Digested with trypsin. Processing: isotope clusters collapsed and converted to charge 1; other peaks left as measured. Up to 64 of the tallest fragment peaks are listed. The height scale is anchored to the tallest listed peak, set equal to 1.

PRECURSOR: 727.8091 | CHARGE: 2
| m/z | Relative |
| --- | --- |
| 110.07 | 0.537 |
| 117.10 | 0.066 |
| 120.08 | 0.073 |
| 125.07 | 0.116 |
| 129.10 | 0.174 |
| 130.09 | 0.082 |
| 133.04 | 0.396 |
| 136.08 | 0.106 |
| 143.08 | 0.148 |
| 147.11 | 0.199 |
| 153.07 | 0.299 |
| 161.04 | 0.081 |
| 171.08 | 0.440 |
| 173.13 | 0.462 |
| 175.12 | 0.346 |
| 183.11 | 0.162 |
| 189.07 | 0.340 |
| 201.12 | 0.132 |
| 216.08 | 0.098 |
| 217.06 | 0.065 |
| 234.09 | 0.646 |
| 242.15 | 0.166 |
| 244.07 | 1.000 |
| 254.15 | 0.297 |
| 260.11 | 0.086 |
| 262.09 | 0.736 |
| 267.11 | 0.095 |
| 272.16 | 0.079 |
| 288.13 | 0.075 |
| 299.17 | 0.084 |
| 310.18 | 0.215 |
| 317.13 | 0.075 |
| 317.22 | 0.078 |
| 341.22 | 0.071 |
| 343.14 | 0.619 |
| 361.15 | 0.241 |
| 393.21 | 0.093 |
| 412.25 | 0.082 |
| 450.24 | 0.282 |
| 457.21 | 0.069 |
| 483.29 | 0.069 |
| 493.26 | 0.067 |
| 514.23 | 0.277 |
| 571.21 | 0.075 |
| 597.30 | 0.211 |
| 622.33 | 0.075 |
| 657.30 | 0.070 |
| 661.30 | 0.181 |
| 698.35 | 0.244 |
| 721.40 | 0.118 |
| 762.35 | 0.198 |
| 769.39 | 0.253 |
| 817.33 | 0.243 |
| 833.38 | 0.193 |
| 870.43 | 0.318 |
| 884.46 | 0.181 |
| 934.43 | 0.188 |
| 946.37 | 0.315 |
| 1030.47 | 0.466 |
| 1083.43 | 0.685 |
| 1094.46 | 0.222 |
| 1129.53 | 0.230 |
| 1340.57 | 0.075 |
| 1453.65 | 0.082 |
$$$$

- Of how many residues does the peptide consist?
  12 residues.

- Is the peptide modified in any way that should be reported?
  Yes, carbamidomethylation on C1, carbamidomethylation on C4 and oxidation on M10.

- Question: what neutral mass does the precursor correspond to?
  Neutral mass: 1453.604 Da; formula: (m/z − 1.00728) × 2.

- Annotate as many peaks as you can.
  147.11 = y1 +K; 310.18 = y2 +Y; 457.21 = y3 +M(+15.99); 514.23 = y4 +G; 661.30 = y5 +F; 762.35 = y6 +T; 833.38 = y7 +A; 934.43 = y8 +T; 1094.46 = y9 +C(+57.02); 262.09 = b2 +C(+57.02)T; 361.15 = b3 +V; 129.10 = y1-H2O; 130.09 = y1-NH3; 393.21 = y3-CH4SO; 450.24 = y4-CH4SO; 597.30 = y5-CH4SO; 698.35 = y6-CH4SO; 769.39 = y7-CH4SO; 870.43 = y8-CH4SO; 1030.47 = y9-CH4SO; 1129.53 = y10-CH4SO; 244.07 = b2-H2O; 343.14 = b3-H2O; 133.04 = a1; 234.09 = a2; 120.08 = F immonium; 136.08 = Y immonium

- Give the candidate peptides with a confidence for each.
  - C(+57.02)TVC(+57.02)TATFGM(+15.99)YK | very strong

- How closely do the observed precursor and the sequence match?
  Error -0.2 ppm vs. calculated m/z 727.8093.